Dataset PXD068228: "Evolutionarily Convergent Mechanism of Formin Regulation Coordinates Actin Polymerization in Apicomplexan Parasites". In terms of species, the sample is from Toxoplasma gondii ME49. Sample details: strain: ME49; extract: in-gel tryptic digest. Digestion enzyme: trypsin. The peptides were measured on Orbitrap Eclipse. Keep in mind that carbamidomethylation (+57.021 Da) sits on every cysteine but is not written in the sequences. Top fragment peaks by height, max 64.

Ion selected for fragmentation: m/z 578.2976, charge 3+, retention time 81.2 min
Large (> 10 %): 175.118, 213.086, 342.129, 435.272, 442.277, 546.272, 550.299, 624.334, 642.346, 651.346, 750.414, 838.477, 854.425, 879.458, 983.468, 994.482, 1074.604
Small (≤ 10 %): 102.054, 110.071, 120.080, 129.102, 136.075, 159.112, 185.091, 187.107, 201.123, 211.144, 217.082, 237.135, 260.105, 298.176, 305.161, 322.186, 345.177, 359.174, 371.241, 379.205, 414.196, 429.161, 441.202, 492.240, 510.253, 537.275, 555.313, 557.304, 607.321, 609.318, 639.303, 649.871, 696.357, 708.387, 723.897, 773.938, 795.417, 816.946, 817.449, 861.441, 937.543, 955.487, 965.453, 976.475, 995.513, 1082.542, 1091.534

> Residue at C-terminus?
Arginine, symbol R.

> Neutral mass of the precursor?
The calculation (m/z − 1.00728) × 3 returns 1731.871 Da.

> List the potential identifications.
KSEPLSPDEVTDLFR
Confidence in the match: almost certain

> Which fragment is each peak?
y5 (651.346), b9 (983.468), y4 (550.299), y3 (435.272), y6 (750.414), b6 (642.346), y8 (994.482), y7 (879.458), b8 (854.425), b6-H2O (624.334), PDE internal (342.129), PD internal (213.086), y9++ (546.272), y1 (175.118), b5 (555.313), y2 (322.186), F immonium (120.080), y9 (1091.534), b3 (345.177), PLS internal (298.176), b9-H2O (965.453), b10 (1082.542), y7-H2O (861.441), PLSPD internal (510.253), LS internal (201.123), y2-NH3 (305.161), SE internal (217.082), SPDE internal (429.161), E immonium (102.054), y8-H2O (976.475), SP internal (185.091), PL internal (211.144), b9++ (492.240)

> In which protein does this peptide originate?
Signal recognition particle subunit SRP72 (TGME49_275802, S8GJ89), residues 9 to 23.

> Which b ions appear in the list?
b3, b5, b6, b8, b9 and b10.

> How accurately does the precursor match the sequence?
The theoretical m/z is 578.2966, which gives an error of +1.8 ppm.